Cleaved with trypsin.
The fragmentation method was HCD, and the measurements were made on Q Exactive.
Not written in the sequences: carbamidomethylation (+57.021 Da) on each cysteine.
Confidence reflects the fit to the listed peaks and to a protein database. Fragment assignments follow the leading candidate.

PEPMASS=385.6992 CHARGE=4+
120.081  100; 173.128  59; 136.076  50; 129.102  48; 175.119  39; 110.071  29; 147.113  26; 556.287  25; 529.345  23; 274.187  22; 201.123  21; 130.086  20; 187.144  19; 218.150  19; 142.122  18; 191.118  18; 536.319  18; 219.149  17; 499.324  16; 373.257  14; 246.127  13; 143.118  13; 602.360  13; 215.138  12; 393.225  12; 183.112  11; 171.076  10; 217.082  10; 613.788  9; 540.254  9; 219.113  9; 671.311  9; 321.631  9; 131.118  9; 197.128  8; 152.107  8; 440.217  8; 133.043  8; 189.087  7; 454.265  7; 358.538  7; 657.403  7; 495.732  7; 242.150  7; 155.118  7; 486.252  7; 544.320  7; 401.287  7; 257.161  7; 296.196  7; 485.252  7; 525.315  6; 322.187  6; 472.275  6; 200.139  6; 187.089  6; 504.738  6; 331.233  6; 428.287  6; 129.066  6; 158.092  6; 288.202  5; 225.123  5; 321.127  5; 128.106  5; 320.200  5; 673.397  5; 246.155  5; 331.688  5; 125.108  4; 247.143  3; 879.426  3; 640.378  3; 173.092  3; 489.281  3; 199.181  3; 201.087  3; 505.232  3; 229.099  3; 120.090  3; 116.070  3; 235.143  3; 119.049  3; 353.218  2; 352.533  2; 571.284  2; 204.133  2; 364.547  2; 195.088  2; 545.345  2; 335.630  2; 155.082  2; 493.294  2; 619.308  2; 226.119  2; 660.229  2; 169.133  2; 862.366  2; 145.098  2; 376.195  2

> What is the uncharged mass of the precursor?
That works out to 1538.768 Da: (m/z − 1.00728) × 4.

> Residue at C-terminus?
K = lysine.

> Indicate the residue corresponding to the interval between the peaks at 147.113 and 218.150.
The gap is 71.037, which matches alanine (A), residue mass 71.037.

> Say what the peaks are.
147.113 = y1, 218.150 = y2, 331.233 = y3, 525.315 = y5, 331.688 = y6^2+, 879.426 = y8, 440.217 = y8^2+, 504.738 = y9^2+, 540.254 = y10^2+, 613.788 = y11^2+, 215.138 = b2, 129.102 = y1-H2O, 130.086 = y1-NH3, 200.139 = y2-H2O, 201.123 = y2-NH3, 495.732 = y9-H2O^2+, 197.128 = b2-H2O, 296.196 = b3-H2O, 187.144 = a2, 322.187 = int. HLA, 110.071 = imm. H, 120.081 = imm. F, 133.043 = imm. C(cam)

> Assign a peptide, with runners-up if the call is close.
LTVFAEGCHGHLAK 0.99

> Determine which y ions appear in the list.
y1, y2, y3, y5, y6, y8, y9, y10 and y11.

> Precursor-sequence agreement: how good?
+0.9 ppm, based on a calculated m/z of 385.6989.

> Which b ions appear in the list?
b2.